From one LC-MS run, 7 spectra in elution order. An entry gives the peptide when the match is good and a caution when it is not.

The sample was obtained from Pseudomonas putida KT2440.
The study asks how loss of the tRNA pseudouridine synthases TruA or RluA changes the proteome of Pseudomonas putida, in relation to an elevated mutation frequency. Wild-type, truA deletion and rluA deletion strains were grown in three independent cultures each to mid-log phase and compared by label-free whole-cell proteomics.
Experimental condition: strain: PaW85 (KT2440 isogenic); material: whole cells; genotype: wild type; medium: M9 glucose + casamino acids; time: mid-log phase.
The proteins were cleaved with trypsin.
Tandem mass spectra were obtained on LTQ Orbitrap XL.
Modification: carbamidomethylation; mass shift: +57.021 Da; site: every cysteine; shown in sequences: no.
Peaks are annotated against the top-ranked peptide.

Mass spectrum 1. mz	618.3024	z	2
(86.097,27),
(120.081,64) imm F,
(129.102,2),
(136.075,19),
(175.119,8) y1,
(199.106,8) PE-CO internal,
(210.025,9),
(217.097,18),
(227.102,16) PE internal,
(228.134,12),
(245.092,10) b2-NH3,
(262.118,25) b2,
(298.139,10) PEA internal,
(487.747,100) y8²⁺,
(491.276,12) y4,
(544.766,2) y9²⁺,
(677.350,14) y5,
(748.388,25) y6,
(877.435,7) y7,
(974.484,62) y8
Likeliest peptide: FNPEAWGMKR (prob. 99%)
PTMs: none; Molecular formula: C56H82N16O14S; Share of listed intensity explained: 80%; Bonds covered: 7 of 9; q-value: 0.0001; Species: Pseudomonas putida; Residues whose order the peaks leave open: G7-K9

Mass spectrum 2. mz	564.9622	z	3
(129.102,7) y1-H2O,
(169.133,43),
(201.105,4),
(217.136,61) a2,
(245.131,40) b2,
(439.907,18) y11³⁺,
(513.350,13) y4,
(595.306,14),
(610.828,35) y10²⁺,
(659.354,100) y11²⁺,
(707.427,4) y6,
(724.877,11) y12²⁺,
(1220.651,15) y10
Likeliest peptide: IMMPPTWEGHPLRK (prob. 90%)
PTMs: none; Molecular formula: C77H121N21O18S2; Share of listed intensity explained: 83%; Bonds covered: 5 of 13; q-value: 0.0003; Species: Pseudomonas putida; Residues whose order the peaks leave open: I1-M2, P5-E8, G9-H10, P11-K14

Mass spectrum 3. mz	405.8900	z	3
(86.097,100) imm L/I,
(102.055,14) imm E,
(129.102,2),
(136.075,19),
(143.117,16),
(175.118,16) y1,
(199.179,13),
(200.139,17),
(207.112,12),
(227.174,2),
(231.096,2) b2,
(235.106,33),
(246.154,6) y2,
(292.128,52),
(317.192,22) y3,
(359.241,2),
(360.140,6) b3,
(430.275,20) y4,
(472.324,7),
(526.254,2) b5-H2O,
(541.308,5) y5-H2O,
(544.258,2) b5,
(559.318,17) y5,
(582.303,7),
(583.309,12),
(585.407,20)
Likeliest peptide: TEELAIEIAAR (prob. 99%)
PTMs: none; Molecular formula: C52H90N14O19; Share of listed intensity explained: 50%; Bonds covered: 8 of 10; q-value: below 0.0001; Species: Pseudomonas putida; Residues whose order the peaks leave open: T1-E2, L4-A5

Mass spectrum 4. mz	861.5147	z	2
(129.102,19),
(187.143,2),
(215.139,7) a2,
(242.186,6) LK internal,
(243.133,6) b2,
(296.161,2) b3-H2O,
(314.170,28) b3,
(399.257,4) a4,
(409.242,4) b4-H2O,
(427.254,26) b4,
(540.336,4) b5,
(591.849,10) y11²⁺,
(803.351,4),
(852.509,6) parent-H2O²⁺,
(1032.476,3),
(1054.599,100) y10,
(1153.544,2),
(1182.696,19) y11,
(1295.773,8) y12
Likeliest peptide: ELALLKPNALVVNTAR (prob. 90%)
PTMs: none; Molecular formula: C77H136N22O22; Share of listed intensity explained: 89%; Bonds covered: 5 of 15; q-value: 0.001; Species: Pseudomonas putida; Residues whose order the peaks leave open: E1-L2, P7-R16

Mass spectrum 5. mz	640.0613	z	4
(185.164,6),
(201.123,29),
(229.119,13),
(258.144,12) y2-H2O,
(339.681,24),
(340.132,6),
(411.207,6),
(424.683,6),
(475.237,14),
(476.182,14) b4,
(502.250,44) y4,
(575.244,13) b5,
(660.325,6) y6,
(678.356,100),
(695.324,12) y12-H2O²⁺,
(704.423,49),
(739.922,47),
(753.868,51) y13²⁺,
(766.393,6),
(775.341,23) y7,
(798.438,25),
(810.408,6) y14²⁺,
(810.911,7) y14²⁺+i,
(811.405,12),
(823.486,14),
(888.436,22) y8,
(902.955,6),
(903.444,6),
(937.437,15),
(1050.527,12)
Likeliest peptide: VCSEVFGSAIVEFDKIDSAPEEK selected as M+1 (prob. 60%) / VCSEVFGSAKVDFDKIDSAPEEK (prob. 30%)

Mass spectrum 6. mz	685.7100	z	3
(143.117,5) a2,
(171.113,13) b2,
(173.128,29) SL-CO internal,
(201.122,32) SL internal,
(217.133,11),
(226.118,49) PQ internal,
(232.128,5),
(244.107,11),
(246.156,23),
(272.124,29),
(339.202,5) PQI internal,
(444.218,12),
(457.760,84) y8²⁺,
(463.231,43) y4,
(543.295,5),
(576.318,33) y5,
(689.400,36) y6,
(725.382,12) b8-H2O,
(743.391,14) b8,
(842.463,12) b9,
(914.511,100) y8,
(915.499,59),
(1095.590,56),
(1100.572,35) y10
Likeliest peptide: VASGLDSLVLGEPQILGQMK (prob. 90%)
PTMs: none; Molecular formula: C90H155N23O29S; Share of listed intensity explained: 71%; Bonds covered: 8 of 19; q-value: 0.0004; Species: Pseudomonas putida; Residues whose order the peaks leave open: V1-A2, S3-L8, G11-E12, P13-Q14, G17-K20

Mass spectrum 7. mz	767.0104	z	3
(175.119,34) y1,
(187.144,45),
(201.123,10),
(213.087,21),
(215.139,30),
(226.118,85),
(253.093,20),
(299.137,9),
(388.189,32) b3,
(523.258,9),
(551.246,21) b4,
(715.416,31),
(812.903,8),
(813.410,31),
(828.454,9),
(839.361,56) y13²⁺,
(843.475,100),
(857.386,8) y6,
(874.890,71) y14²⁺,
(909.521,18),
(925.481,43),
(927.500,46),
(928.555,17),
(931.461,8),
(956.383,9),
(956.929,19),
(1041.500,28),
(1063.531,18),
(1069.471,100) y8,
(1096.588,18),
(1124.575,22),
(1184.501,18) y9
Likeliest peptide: (pyro)-QLYYALQDHDPDFQEMFR (prob. 90%)
PTMs: cyclisation to pyroglutamate on the N-terminus; Molecular formula: C105H143N25O32S; Share of listed intensity explained: 34%; Bonds covered: 7 of 17; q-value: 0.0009; Species: Pseudomonas putida; Residues whose order the peaks leave open: Q1-Y3, L6-H9, P11-D12, F13-F17